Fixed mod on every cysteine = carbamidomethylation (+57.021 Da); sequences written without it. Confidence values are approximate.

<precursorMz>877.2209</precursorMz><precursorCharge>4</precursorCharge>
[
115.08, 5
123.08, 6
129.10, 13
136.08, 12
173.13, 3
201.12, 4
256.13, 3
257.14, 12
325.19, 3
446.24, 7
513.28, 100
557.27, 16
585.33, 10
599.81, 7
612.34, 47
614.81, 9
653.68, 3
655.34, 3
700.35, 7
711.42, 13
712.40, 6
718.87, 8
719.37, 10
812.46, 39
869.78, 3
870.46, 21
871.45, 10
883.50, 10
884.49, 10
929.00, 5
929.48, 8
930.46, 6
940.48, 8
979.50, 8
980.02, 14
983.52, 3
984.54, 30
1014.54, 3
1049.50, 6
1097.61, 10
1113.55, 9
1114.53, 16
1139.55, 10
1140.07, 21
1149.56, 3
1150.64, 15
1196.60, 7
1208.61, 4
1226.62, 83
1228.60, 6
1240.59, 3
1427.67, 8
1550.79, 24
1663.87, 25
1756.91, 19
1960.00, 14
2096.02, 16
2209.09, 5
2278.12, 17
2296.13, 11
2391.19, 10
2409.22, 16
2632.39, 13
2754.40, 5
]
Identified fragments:
- y5, 513.28
- y5 2+, 257.14
- y6 +V, 612.34
- y7 +V, 711.42
- y8 +T, 812.46
- y9 +A, 883.50
- y10 +T, 984.54
- y11 +L, 1097.61
- b11, 1113.55
- b11 2+, 557.27
- b12 +I, 1226.62
- b14 2+ +PI, 718.87
- b15 +N, 1550.79
- b16 +I, 1663.87
- b18 2+ +SE, 940.48
- b20 +TD, 2096.02
- b21 +L, 2209.09
- b22 +S, 2296.13
- b23 +L, 2409.22
- y26-H2O, 2632.39
- b12-H2O, 1208.61
- b22-H2O, 2278.12
- b22-NH3 2+, 1140.07
- b23-H2O, 2391.19
- b23-NH3 2+, 1196.60
- internal-IS-CO, 173.13
- internal-IS, 201.12
- internal-PIN, 325.19
Proposed sequence: M[Oxidation]SHLKVGSAADIPINISETDLSLLTATVVPPSGR
Confidence in the match: probable, 90%
Alternatives: none
PTMs: oxidation on M1 | Molecular formula: C152H257N41O51S | Monoisotopic mass: 3504.8498 Da | Share of listed intensity explained: 65% | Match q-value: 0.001 | Residues whose order the peaks leave open: M1-D11, P13-I14, S17-E18, T19-D20, P30-R34

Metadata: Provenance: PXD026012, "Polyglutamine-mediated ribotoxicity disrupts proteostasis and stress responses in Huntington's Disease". Species listed for the study: Homo sapiens and Mus musculus. Recorded for this sample: method: HCD, Orbitrap MS/MS peak list (MaxQuant). Proteolysis was carried out with trypsin. Charge deconvolution was applied to those fragments whose charge was readable.